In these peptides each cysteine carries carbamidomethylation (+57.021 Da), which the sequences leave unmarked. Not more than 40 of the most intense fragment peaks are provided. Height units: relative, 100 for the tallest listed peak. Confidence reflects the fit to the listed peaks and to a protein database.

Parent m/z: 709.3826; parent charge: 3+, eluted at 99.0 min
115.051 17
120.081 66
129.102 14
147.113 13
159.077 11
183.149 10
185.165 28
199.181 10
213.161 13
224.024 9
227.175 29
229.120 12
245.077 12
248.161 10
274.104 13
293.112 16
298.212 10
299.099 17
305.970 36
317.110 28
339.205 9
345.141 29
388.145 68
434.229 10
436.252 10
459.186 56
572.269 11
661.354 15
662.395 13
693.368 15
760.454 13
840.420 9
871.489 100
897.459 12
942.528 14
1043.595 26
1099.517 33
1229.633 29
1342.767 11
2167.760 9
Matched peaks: b1 (115.051), y1-H2O (129.102), y1 (147.113), int(GT) (159.077), int(IV-CO) (185.165), int(II-CO) (199.181), int(IV) (213.161), int(II) (227.175), int(ID) (229.120), int(SDA) (274.104), int(AII) (298.212), b3-H2O (299.099), b3 (317.110), int(PIQ) (339.205), int(SDAA) (345.141), b4 (388.145), y4 (434.229), y8(2+) (436.252), b5 (459.186), b6 (572.269), y6 (661.354), y8 (871.489), y9 (942.528), y12 (1229.633)
First choice: (+43.01)-ASDAAIIVIDATAPIQVGTEK 85%
Formula: C92H156N24O33; Calculated mass: 2125.1267 Da; Precursor error: -0.3 ppm; Explained intensity: 65%; Bonds covered: 11 of 20; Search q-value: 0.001; Source protein: Elongation factor G (EF-G) (fusA1, Q18CA6); Residues the ladder does not order: S2-D3, I7-I9, D10-T12, P14-I15, Q16-V17, G18-E20

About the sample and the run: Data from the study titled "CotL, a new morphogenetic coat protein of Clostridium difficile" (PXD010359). The sample material stems from Clostridioides difficile 630. Spore protein pellets in 8 M urea/100 mM NH4HCO3, sonicated, reduced (TCEP), alkylated (iodoacetamide), digested with Lys-C then trypsin, C18 desalted; nLC-1000 coupled to Q Exactive HF, DDA. Recorded for this sample: strain: 630; material: spores; extract: total spore proteins, urea 8 M. Cleaved with trypsin. The mass spectrometer used was Q Exactive HF, with HCD as the fragmentation method.